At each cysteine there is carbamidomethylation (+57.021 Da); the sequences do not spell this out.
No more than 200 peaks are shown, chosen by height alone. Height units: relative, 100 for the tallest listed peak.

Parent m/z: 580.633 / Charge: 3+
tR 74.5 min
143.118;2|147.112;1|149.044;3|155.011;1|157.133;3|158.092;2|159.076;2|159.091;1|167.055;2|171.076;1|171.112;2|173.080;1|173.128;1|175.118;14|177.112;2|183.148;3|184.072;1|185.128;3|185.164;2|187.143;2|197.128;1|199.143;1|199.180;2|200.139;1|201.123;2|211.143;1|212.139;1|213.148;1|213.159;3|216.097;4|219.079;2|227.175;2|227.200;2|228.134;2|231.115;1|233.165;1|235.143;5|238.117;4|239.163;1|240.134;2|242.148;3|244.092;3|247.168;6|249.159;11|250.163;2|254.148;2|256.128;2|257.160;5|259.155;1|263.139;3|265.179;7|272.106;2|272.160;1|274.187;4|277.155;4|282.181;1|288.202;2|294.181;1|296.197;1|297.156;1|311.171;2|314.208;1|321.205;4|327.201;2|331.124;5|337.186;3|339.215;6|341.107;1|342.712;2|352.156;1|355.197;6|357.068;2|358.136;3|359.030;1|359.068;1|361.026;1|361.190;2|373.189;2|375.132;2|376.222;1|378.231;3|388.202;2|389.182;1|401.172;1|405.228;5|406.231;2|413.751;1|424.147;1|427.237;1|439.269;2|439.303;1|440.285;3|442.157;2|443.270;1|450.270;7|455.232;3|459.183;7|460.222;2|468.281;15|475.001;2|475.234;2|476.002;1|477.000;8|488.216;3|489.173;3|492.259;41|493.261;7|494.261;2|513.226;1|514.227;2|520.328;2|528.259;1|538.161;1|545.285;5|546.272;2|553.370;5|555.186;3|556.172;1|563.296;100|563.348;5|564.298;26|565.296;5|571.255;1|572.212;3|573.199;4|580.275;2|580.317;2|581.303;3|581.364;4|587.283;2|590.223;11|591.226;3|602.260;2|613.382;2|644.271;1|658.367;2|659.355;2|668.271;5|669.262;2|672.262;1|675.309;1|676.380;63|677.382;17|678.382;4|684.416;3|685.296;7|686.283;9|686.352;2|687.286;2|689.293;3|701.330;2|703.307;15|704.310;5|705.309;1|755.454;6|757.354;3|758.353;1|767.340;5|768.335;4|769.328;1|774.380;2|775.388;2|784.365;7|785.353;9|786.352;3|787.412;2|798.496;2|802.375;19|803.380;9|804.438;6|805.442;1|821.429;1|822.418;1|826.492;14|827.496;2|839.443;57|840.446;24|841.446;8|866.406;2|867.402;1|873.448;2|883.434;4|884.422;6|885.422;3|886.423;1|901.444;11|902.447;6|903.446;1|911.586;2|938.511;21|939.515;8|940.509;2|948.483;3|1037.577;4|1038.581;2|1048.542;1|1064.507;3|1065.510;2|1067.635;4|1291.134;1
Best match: TNDQMLVVYLASMVR (99%)
PTMs: none; Formula: C75H126N20O23S2; Bonds covered: 13 of 14; Protein match: 26S proteasome non-ATPase regulatory subunit 7 (Rpn8, P26270); Protein positions: 256-270; Protein's organism: Drosophila melanogaster
Explained peaks:
int LA-CO	157.133
y1-NH3	158.092
int AS	159.076
y1	175.118
int LA	185.128
int LV-CO	185.164
int VV	199.143
int LV	213.159
b2	216.097
int SM	219.079
int MV	231.115
int VY-CO	235.143
y4-NH3²⁺	238.117
int DQ	244.092
int YL-CO	249.159
int YL-CO 13C	250.163
int LAS-H2O	254.148
y2-NH3	257.160
int VY	263.139
int LAS	272.160
y2	274.187
int YL	277.155
b3	331.124
int NDQ	358.136
int QML	373.189
int DQM	375.132
int VYL	376.222
y3-NH3	388.202
int ASMV	389.182
y3	405.228
y3 13C	406.231
b4-NH3	442.157
int MLVV	443.270
b4	459.183
y4-NH3	475.234
int DQML	488.216
int NDQM	489.173
y4	492.259
y4 13C	493.261
y4 13C2	494.261
y5-H2O	545.285
y5-NH3	546.272
y5	563.296
y5 13C	564.298
y5 13C2	565.296
b5-H2O	572.212
b5-NH3	573.199
b5	590.223
b5 13C	591.226
y6-H2O	658.367
y6-NH3	659.355
a6	675.309
y6	676.380
y6 13C	677.382
y6 13C2	678.382
b6-H2O	685.296
b6-NH3	686.283
b6-NH3 13C	687.286
b6	703.307
b6 13C	704.310
b6 13C2	705.309
a7	774.380
a7 13C	775.388
b7-H2O	784.365
b7-NH3	785.353
b7-NH3 13C	786.352
b7	802.375
b7 13C	803.380
y7-H2O	821.429
y7-NH3	822.418
y7	839.443
y7 13C	840.446
y7 13C2	841.446
a8	873.448
b8-H2O	883.434
b8-NH3	884.422
b8-NH3 13C	885.422
b8-NH3 13C2	886.423
b8	901.444
b8 13C	902.447
b8 13C2	903.446
y8	938.511
y8 13C	939.515
y9	1037.577
y9 13C	1038.581
b9	1064.507
b9 13C	1065.510

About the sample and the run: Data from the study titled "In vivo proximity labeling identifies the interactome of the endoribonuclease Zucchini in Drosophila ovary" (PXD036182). The origin of the sample is Drosophila melanogaster. The sample: material: ovary; genotype: transgenic Zucchini-TurboID; treatment: bait: Zucchini-TurboID; extract: streptavidin-enriched biotinylated peptides. Peptides were generated by digestion with trypsin. The mass spectrometer used was Orbitrap Eclipse, with HCD as the fragmentation method.